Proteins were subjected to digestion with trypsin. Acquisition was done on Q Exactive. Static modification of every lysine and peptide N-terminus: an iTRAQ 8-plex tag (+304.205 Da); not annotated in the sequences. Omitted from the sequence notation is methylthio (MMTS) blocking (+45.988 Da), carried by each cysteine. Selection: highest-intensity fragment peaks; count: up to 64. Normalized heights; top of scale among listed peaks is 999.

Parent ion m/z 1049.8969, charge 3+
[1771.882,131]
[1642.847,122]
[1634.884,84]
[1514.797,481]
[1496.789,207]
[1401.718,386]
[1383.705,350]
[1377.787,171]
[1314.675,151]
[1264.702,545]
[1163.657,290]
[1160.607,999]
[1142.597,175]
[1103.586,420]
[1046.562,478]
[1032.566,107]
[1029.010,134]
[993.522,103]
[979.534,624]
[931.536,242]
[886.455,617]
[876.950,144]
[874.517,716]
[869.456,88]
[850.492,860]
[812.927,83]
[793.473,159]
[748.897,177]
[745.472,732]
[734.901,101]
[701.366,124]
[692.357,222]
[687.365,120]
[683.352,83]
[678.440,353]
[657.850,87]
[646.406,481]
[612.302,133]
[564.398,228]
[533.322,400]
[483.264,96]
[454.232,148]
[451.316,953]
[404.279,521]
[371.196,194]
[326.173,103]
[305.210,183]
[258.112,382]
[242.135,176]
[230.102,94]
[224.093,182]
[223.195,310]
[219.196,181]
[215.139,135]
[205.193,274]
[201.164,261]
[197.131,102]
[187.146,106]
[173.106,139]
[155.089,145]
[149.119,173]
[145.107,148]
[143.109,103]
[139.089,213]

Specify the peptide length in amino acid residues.
Number of residues: 25.

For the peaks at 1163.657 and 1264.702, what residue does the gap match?
The spacing of 101.045 matches threonine (T), whose residue mass is 101.048.

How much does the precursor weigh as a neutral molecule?
From (m/z − 1.00728) × 3 we get 3146.669 Da.

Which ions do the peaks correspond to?
y1 +K 451.316
y2 +I 564.398
y3 +N 678.440
y4 +D 793.473
y5 +G 850.492
y6 +E 979.534
y8 +IA 1163.657
y9 +T 1264.702
y10 +I 1377.787
b1 +V 404.279
b2 +E 533.322
b12 1401.718
b13 +I 1514.797
b14 +Q 1642.847
b12-H2O 1383.705
b13-H2O 1496.789
whole tag 305.210

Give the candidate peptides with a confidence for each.
VEVVEGN(deam)GGPGTIQQITIAEGDNIK
Estimated probability: 90%

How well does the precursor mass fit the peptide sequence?
That is an error of -7.4 ppm, since the calculated m/z is 1049.9046.

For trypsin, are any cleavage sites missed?
Zero.